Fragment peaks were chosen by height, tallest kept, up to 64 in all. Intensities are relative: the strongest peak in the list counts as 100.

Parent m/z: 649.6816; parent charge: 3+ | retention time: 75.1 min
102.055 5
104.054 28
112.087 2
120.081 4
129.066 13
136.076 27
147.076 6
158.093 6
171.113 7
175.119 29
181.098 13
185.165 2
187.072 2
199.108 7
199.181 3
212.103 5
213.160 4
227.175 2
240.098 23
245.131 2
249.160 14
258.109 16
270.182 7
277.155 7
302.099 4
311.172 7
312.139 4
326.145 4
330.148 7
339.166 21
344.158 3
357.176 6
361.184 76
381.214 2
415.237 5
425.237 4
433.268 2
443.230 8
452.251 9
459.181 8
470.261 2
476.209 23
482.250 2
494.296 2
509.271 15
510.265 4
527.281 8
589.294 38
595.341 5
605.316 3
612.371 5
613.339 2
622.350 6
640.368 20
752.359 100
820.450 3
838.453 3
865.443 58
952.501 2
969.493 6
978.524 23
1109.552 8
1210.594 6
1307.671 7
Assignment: EQVLGLPTMLIYIDGER
Reliability: very high
Calculated mass: 1946.0183 Da | Precursor error: +2.4 ppm | Explained intensity: 89% | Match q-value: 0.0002 | Protein match: Thioredoxin (trxA, S5ZZK6) | Measured neutral mass: 1946.023 Da | Order taken from the database: E1-Q2, P7-T8, G15-E16
Fragment matches: 175.119 is y1; 361.184 is y3; 181.098 is y3++; 476.209 is y4; 589.294 is y5; 752.359 is y6; 865.443 is y7; 978.524 is y8; 1109.552 is y9; 1307.671 is y11; 258.109 is b2; 357.176 is b3; 470.261 is b4; 527.281 is b5; 640.368 is b6; 969.493 is b9; 158.093 is y1-NH3; 344.158 is y3-NH3; 459.181 is y4-NH3; 240.098 is b2-H2O; 339.166 is b3-H2O; 452.251 is b4-H2O; 509.271 is b5-H2O; 622.350 is b6-H2O; 820.450 is b8-H2O; 102.055 is a1; 612.371 is a6; 171.113 is int LG; 185.165 is int VL-CO; 187.072 is int GE; 199.108 is int PT; 199.181 is int LI-CO; 213.160 is int VL; 227.175 is int LI; 245.131 is int ML; 249.160 is int IY-CO; 270.182 is int VLG; 277.155 is int IY; 302.099 is int DGE; 312.139 is int PTM-H2O; 330.148 is int PTM; 443.230 is int LPTM; 104.054 is imm. M; 112.087 is imm. R-NH3; 136.076 is imm. Y

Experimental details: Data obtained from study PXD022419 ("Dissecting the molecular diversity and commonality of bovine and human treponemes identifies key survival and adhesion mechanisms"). Sample conditions: organism: Treponema pedis; material: cell pellet. Protease used: trypsin. MS/MS acquired on Q Exactive.